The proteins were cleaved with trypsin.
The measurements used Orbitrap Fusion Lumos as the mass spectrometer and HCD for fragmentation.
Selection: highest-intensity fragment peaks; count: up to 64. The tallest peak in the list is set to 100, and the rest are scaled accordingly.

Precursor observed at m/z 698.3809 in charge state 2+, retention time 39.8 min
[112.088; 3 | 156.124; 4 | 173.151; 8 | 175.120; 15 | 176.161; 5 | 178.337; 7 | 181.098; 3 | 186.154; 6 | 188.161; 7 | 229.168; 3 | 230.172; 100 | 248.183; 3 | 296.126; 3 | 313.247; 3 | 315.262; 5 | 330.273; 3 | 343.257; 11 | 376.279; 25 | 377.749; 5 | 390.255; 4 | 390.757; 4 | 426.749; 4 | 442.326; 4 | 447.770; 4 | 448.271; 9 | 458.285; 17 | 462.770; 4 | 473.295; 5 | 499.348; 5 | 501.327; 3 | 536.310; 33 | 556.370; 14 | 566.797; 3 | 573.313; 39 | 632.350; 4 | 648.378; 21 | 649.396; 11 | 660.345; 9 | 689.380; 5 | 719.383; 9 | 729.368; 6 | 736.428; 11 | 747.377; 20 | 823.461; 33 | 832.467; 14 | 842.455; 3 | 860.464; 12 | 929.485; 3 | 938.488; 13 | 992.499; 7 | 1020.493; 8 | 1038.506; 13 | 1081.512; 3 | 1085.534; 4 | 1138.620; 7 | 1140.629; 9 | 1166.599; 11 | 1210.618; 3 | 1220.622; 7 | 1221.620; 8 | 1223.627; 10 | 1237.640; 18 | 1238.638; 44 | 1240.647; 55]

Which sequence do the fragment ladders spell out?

For precursor m/z 698.3809 and charge 2+: neutral mass 1394.747 Da.

y ladder, starting at 19.018 for water plus a proton, read from the C-terminus:
y1 376.279: +357.261 = K(+229.16)
y2 536.310: +160.031 = C(+57.02)
y3 649.396: +113.086 = L/I
y4 736.428: +87.032 = S
y5 823.461: +87.033 = S
y6 938.488: +115.027 = D
Mass difference, last y ion to MH+: 457.27 = maybe D + L/I, or E + V, or M + P, or N + N, after taking off the terminal +229.16; order not shown

b ions, from the N-terminus, starting at a proton (1.007):
b? 458.285: +457.278 = maybe D + L/I, or E + V, after taking off the terminal +229.16; order not shown
b? 573.313: +115.028 = D
b? 660.345: +87.032 = S
b? 747.377: +87.032 = S
b? 860.464: +113.087 = L/I
b? 1020.493: +160.029 = C(+57.02)
Going from the last b ion to the whole peptide (MH+ minus water): 357.25 = K(+229.16)

These singly charged ions give only part of the sequence: [457.278 Da]DSSLC(cam)K(tmt). Leu and Ile weigh the same, so both are written L.

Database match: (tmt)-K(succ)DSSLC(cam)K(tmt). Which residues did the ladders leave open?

(tmt)-K(succ) accounts for the 457.278 gap (calc. 457.274).
Its calculated mass is 1394.748 Da, and the precursor gives 1394.747.

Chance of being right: 90%
Annotated peaks: 230.172: whole tag, 376.279: y(1), 458.285: b(1), 536.310: y(2), 573.313: b(2), 632.350: a(3), 649.396: y(3), 660.345: b(3), 689.380: prec-18^2, 719.383: a(4), 729.368: b(4)-18, 736.428: y(4), 747.377: b(4), 823.461: y(5), 832.467: a(5), 842.455: b(5)-18, 860.464: b(5), 938.488: y(6), 992.499: a(6), 1020.493: b(6)